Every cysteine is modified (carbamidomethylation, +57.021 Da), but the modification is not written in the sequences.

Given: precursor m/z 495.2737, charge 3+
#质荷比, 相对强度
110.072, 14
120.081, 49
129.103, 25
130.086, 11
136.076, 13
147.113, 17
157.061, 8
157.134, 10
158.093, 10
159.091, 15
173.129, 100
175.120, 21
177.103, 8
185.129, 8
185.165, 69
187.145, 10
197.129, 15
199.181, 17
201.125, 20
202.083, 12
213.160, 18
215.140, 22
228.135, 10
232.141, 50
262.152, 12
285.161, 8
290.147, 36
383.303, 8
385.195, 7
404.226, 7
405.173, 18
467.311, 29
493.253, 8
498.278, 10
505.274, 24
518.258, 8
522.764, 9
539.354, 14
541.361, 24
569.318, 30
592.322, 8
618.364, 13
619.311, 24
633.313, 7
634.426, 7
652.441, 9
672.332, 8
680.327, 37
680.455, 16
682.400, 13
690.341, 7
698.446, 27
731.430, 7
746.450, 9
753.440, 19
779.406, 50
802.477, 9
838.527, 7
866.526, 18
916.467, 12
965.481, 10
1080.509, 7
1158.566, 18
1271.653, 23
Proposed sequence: VILNAGHVSFVDGR
Assignment confidence: 99%
Modified residues: none; Bond coverage: 9 of 13; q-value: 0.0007; Protein's organism: Sordaria macrospora; Observed mass: 1482.799 Da; Stretches of unproven order: V1-I2, A5-G6, S9-V11
Peak identities: 175.120 = y1; 232.141 = y2; 680.327 = y6; 779.406 = y7; 916.467 = y8; 522.764 = y10^2+; 1158.566 = y11; 1271.653 = y12; 213.160 = b2; 569.318 = b11^2+; 158.093 = y1-NH3; 185.165 = a2; 110.072 = immonium H; 120.081 = immonium F

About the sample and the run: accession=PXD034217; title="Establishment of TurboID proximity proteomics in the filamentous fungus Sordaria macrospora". Sample source (organism): Sordaria macrospora. Sample conditions: material: mycelium; medium: Sordaria Westergaard's medium with 50 nM biotin and 40 mg/L arginine; time: 4 days growth; treatment: biotin boost 10 µM, 30 min; extract: biotin affinity purification (Strep-Tactin). Digestion: trypsin. Measurements were performed with Q Exactive HF as the instrument. Note that fragments of known charge are reported as if singly charged.